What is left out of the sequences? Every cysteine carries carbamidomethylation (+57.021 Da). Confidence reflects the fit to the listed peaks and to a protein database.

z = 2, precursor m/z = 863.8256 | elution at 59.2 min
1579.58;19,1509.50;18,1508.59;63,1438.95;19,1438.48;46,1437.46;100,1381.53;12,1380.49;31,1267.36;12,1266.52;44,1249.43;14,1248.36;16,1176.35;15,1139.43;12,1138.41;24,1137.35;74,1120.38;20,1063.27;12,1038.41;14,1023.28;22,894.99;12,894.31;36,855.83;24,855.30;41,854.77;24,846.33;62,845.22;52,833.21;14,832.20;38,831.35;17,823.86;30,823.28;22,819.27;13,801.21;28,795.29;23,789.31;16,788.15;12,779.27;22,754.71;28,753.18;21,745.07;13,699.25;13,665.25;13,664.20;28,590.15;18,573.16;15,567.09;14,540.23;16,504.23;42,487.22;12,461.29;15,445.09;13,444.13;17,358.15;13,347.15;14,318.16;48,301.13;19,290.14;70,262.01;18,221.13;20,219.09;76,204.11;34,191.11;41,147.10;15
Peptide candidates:
- M[Oxidation]AAGNENEDDCWNGK	99%
Theoretical neutral mass: 1725.6359 Da
Share of listed intensity explained: 64%
Bonds covered: 14 of 14
Protein match: Glypican-4 (Gpc4, P51655)
Location: 413-427
Observed mass: 1725.637 Da
Fragment annotation:
1437.46 → y(12)
219.09 → b(2)
1137.35 → y(9)
290.14 → b(3)
1508.59 → y(13)
318.16 → y(3)
1438.48 → y(12) iso1
1266.52 → y(10)
504.23 → y(4)
191.11 → a(2)
894.31 → y(7)
204.11 → y(2)
1380.49 → y(11)
754.71 → y(13)²⁺
664.20 → y(5)
1138.41 → y(9) iso1
854.77 → parent-H2O²⁺
779.27 → y(6)
1023.28 → y(8)
1120.38 → y(9)-NH3
1579.58 → y(14)
301.13 → y(3)-NH3
262.01 → a(3)
590.15 → b(6)
1509.50 → y(13) iso1
444.13 → b(5)-NH3
461.29 → b(5)
573.16 → b(6)-NH3
147.10 → y(1)
347.15 → b(4)
665.25 → y(5) iso1
1267.36 → y(10) iso1
1381.53 → y(11) iso1
1063.27 → b(10)
487.22 → y(4)-NH3

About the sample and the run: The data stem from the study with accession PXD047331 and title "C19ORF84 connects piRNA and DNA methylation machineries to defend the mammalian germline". organism=Mus musculus. Proteins were digested with trypsin. Mass spectrometer: Orbitrap Fusion Lumos. Fragmentation method: HCD. Fragment m/z values are accurate only to about 0.5.